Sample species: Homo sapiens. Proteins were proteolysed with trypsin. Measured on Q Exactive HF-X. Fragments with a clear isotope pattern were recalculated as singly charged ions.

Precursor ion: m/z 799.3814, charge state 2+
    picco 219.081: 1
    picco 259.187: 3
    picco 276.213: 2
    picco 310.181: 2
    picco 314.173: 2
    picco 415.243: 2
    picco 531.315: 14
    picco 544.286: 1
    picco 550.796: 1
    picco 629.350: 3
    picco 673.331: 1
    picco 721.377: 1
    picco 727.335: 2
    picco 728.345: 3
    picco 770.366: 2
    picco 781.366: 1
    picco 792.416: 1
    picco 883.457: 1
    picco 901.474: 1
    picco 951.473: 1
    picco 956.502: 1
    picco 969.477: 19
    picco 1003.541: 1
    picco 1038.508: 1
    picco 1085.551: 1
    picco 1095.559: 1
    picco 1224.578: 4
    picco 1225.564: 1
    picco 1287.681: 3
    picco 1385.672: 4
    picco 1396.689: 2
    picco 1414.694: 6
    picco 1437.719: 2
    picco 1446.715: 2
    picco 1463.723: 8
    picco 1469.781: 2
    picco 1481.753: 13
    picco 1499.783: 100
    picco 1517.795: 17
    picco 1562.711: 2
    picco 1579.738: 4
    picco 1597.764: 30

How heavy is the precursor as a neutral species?
Using (m/z − 1.00728) × 2, the mass is 1596.748 Da.

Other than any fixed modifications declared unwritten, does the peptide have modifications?
Yes. Reportable: a heavy SILAC label on R2, phosphorylation on S4 and a heavy SILAC label on R12.

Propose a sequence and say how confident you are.
LR[Label:13C(6)]WS[Phospho]PAQEESFR[Label:13C(6)], very high, 99%

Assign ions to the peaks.
259.187 → b2-NH3
276.213 → b2
415.243 → y3
531.315 → b4-H3PO4
544.286 → y4
673.331 → y5
951.473 → y8-H2O
956.502 → b8-H3PO4
969.477 → y8
1038.508 → y9-H3PO4
1085.551 → b9-H3PO4
1224.578 → y10-H3PO4
1597.764 → prec

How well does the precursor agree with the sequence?
The theoretical value, m/z 799.3817, yields a relative error of -0.4 ppm.

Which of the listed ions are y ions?
y3, y4, y5 and y8.

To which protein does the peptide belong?
Zinc finger protein 232 (ZNF232, Q9UNY5), residues 276 to 287.

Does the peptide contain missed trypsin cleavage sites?
It has none.